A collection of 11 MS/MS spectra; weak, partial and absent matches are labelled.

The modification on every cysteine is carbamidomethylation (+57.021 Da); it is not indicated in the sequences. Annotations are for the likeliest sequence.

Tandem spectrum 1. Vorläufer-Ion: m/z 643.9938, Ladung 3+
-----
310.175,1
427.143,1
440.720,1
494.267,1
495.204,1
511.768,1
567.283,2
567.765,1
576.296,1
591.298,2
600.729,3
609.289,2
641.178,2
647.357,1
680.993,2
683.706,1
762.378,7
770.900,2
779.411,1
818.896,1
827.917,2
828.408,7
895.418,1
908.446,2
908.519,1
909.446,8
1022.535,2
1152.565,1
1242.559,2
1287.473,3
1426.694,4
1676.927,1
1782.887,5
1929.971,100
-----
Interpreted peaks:
y2 310.175
y7²⁺ 511.768
y8-H2O²⁺ 567.283
y8²⁺ 576.296
y4 647.357
y5 762.378
b6 779.411
y12-H2O²⁺ 818.896
y12²⁺ 827.917
b7 908.446
y6 909.446
y7 1022.535
y10 1426.694
y13 1782.887
p 1929.971
Rank 1: FKDIFQEIFDK(+72.02)HYK (prob. 0.85) / another sequence or form (prob. 0.15)

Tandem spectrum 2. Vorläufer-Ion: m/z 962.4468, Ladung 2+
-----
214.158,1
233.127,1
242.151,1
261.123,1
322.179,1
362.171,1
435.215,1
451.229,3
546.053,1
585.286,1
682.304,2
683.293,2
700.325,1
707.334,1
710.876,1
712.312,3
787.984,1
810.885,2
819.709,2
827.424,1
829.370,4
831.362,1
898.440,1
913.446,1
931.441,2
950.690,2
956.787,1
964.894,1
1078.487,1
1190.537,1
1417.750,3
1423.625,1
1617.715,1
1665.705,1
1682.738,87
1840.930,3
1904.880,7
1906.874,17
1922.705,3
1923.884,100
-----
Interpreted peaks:
a2 214.158
b2 242.151
b3-NH3 322.179
internal PYT 362.171
y3 451.229
y5 682.304
y6 829.370
b8-NH3 1078.487
y8 1190.537
y12-NH3 1665.705
y12 1682.738
p 1923.884
Rank 1: QIPYTMM(+15.99)K(+86.04)FACFER (prob. 0.35) / another sequence or form (prob. 0.65)

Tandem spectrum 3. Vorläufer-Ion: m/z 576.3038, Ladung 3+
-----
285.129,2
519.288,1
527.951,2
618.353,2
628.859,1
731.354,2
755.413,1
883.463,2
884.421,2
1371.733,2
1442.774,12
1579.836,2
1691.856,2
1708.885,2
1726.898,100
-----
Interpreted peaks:
y4 519.288
y5 618.353
y10²⁺ 628.859
b6 731.354
y6 755.413
y7 883.463
y11 1371.733
y12 1442.774
y13 1579.836
p 1726.898
Rank 1: FHADFLLQHVK(+72.02)GSR (prob. 0.85) / another sequence or form (prob. 0.15)

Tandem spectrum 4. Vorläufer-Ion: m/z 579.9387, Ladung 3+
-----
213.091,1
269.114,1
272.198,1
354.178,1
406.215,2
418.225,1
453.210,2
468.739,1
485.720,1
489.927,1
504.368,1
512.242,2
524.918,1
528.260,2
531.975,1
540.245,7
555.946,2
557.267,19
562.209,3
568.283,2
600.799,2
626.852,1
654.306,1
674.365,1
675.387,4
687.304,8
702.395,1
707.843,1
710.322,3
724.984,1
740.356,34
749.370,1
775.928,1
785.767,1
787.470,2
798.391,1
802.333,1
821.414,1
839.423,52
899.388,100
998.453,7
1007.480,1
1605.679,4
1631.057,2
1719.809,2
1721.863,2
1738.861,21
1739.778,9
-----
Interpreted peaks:
y3 453.210
b8²⁺ 468.739
a5 512.242
b5 540.245
internal PDFSD 562.209
y5 687.304
b6 740.356
y6 802.333
b7-H2O 821.414
b7 839.423
y7 899.388
y8 998.453
Rank 1: SHTDVK(+72.02)VPDFSDYR (prob. 0.40) / another sequence or form (prob. 0.60)

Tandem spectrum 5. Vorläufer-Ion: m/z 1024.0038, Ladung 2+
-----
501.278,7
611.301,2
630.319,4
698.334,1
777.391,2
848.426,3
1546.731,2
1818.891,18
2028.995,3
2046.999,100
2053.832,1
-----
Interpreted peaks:
y5 501.278
b6 611.301
y6 630.319
b7 698.334
y7 777.391
y8 848.426
b14 1546.731
y17 1818.891
p 2046.999
Rank 1: VEPVDASGTEK(+86.04)AFEPATGR (prob. 0.35) / another sequence or form (prob. 0.65)

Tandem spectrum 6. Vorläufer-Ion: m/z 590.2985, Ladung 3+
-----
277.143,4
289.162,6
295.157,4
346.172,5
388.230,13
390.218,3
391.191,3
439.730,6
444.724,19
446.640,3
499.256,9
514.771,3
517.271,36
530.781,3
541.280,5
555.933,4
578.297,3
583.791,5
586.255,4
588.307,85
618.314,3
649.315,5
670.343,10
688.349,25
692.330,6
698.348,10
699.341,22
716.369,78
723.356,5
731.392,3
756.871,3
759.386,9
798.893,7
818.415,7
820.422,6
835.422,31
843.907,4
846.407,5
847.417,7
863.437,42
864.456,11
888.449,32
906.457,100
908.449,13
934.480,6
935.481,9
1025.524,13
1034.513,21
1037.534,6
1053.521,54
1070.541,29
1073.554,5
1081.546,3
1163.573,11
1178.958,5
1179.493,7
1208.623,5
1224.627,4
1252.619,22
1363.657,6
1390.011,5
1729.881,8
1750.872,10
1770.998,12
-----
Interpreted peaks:
y2 289.162
y3 388.230
b7-H2O²⁺ 444.724
y4-H2O 499.256
y4 517.271
y9²⁺ 541.280
y5 588.307
b5-H2O 670.343
b5 688.349
y6-H2O 698.348
y6-NH3 699.341
y6 716.369
y13²⁺ 820.422
b6 835.422
y7-NH3 846.407
y7 863.437
b7-H2O 888.449
b7 906.457
y8 934.480
a8 1025.524
b8 1053.521
y9 1081.546
b9-H2O 1163.573
a10 1224.627
b10 1252.619
b11-H2O 1363.657
Rank 1: EKSEK(+86.04)FAFQAEVNR (prob. 0.80) / EK(+86.04)SEKFAFQAEVNR (prob. 0.10)
These differ only in where the modification sits.

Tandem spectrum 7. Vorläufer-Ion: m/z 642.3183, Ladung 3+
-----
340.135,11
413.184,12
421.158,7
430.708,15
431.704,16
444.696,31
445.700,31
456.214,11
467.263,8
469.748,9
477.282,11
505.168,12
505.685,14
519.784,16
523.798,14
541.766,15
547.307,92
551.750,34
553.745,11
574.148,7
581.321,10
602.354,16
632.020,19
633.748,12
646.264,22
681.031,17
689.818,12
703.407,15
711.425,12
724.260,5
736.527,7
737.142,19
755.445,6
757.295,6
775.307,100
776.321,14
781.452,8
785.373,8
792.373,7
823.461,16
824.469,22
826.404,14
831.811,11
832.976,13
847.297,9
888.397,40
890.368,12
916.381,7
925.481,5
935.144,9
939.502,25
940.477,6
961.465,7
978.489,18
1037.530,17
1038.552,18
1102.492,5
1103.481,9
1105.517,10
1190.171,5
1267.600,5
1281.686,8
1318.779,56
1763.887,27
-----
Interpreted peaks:
b3 421.158
y7²⁺ 469.748
y4 547.307
b5 646.264
b6-H2O 757.295
b6 775.307
y6 823.461
b7 888.397
b9 1102.492
Rank 1: LM(+15.99)CPQEIVDYIADKK(+86.04) (prob. 0.45) / LM(+15.99)CPQEIVDYIADK(+86.04)K (prob. 0.45)
These differ only in where the modification sits.

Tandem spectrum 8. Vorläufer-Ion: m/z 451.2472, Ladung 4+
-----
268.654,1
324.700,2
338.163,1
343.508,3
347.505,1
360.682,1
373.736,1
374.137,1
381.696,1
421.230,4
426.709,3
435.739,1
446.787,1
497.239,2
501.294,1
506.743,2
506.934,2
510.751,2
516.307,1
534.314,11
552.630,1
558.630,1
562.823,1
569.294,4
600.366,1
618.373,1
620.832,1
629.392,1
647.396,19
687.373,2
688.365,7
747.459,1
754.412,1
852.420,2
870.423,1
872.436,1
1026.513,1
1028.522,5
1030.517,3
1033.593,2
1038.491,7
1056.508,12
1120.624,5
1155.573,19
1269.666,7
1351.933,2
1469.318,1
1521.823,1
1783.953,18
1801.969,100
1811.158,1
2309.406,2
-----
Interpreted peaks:
y6²⁺ 373.736
y3 421.230
b7-H2O²⁺ 426.709
internal ILHH 501.294
b12³⁺ 506.934
y4 534.314
b13³⁺ 552.630
y5 647.396
b7-H2O 852.420
b7 870.423
y8 1033.593
b8-H2O 1038.491
b8 1056.508
y9 1120.624
b9 1155.573
p 1801.969
Rank 1: HK(+86.04)DSKSTWVILHHK (prob. 0.45) / HKDSK(+86.04)STWVILHHK (prob. 0.45) / another sequence or form (prob. 0.10)
These differ only in where the modification sits.

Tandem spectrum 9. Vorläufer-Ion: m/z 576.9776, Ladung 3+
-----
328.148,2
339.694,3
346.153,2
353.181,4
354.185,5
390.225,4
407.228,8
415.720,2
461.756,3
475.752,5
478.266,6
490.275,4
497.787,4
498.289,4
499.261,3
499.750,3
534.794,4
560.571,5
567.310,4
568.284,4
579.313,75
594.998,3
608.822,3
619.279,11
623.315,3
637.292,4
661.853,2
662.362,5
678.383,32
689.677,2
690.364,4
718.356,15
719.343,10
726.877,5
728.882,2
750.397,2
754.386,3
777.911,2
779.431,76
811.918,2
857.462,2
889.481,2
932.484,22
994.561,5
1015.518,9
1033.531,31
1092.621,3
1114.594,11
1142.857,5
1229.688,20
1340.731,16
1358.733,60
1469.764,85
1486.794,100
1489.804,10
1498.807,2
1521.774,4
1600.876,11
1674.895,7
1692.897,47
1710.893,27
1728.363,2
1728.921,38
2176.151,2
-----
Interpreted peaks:
y6²⁺ 339.694
b3-H2O 353.181
y3 407.228
b7²⁺ 475.752
y4 478.266
y5 579.313
b5-H2O 619.279
b5 637.292
b11²⁺ 661.853
y6 678.383
b6-H2O 718.356
b6-NH3 719.343
y7 779.431
b7-H2O 932.484
b8-H2O 1033.531
y9 1092.621
y10 1229.688
y11-H2O 1340.731
y11 1358.733
y12-NH3 1469.764
y12 1486.794
p 1728.921
Rank 1: ELQEHVK(+86.04)TVTAPYK (prob. 0.90)

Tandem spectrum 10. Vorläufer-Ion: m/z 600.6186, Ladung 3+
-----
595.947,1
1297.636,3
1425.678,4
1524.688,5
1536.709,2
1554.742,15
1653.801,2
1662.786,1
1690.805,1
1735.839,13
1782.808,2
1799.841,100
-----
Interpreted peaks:
y11 1425.678
b12 1524.688
y12-NH3 1536.709
p 1799.841
Rank 1: M(+15.99)VQEAEKYK(+86.04)AEDEK (prob. 0.20) / M(+15.99)VQEAEK(+86.04)YKAEDEK (prob. 0.15) / another sequence or form (prob. 0.65)
These differ only in where the modification sits.

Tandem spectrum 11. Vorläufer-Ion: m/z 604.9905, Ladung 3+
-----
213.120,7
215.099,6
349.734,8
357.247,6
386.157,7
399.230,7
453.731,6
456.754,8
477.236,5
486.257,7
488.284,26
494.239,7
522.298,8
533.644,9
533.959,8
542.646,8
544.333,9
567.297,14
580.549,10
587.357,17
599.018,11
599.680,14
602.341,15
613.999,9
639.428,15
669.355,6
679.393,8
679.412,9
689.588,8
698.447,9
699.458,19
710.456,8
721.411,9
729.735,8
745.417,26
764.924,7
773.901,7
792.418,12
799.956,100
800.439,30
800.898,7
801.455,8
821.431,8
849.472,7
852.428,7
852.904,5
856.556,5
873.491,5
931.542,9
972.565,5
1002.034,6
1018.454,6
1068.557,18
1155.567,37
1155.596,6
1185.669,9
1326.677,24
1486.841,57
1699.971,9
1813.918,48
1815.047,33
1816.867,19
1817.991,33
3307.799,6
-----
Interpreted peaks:
b2 215.099
b4 486.257
y4 488.284
y5 587.357
y7 745.417
y15²⁺ 849.472
y8 873.491
b9 1068.557
b10 1155.567
Rank 1: DVAK(+72.02)HLGFQSAVEALR (prob. 0.80) / another sequence or form (prob. 0.20)

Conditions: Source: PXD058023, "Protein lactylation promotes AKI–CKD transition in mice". Species sampled: Mus musculus. Digestion: trypsin. What were the spectra measured on? timsTOF Pro. The software merged each recognised isotope cluster into one peak at charge 1.